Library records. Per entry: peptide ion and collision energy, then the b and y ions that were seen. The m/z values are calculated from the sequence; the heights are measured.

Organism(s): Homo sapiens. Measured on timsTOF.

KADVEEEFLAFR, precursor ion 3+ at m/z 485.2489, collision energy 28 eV
<pre>
322.187 : 22 y2+
393.224 : 97 y3+
414.235 : 27 b4+
506.309 : 74 y4+
543.277 : 100 b5+
653.377 : 73 y5+
672.320 : 67 b6+
782.420 : 12 y6+
801.362 : 58 b7+
948.431 : 16 b8+
</pre>

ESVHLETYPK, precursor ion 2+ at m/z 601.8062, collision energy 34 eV
<pre>
244.166 : 100 y2+
453.209 : 42 b4+
566.293 : 58 b5+
637.319 : 56 y5+
695.336 : 32 b6+
750.403 : 34 y6+
796.384 : 85 b7+
887.462 : 38 y7+
959.447 : 45 b8+
1073.563 : 37 y9+
</pre>

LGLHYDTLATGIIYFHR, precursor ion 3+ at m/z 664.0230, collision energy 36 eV
<pre>
368.200 : 100 y5++
459.246 : 78 y3+
622.310 : 10 y4+
735.394 : 17 y5+
800.394 : 43 b7+
848.478 : 44 y6+
905.499 : 19 y7+
908.475 : 52 b16++
1077.584 : 34 y9+
</pre>

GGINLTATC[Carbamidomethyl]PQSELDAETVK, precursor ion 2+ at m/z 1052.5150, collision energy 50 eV
<pre>
342.177 : 92 b4+
347.229 : 38 y3+
455.261 : 98 b5+
476.271 : 41 y4+
547.309 : 46 y5+
556.309 : 52 b6+
627.346 : 46 b7+
662.336 : 69 y6+
728.394 : 100 b8+
775.420 : 61 y7+
888.424 : 41 b9+
904.462 : 24 y8+
991.494 : 12 y9+
1113.536 : 14 b11+
1119.553 : 47 y10+
1216.606 : 51 y11+
1329.610 : 24 b13+
1376.636 : 30 y12+
1477.684 : 38 y13+
1548.721 : 40 y14+
</pre>

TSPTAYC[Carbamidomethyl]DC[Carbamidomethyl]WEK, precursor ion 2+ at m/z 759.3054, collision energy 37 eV
<pre>
387.187 : 56 b4+
458.225 : 99 b5+
622.265 : 100 y4+
737.292 : 65 y5+
897.323 : 100 y6+
1060.386 : 13 y7+
1131.423 : 81 y8+
1242.455 : 70 b10+
</pre>

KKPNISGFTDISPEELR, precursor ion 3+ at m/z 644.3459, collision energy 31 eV
<pre>
288.203 : 72 y2+
322.174 : 49 y5++
417.246 : 49 y3+
487.277 : 30 b9++
546.288 : 52 y4+
581.377 : 16 b5+
601.332 : 90 b11++
643.341 : 100 y5+
644.848 : 94 b12++
693.375 : 71 b13++
725.430 : 50 b7+
730.373 : 54 y6+
732.372 : 53 y13++
757.896 : 31 b14++
843.457 : 57 y7+
872.499 : 56 b8+
958.484 : 49 y8+
1088.573 : 38 b10+
1201.658 : 19 b11+
</pre>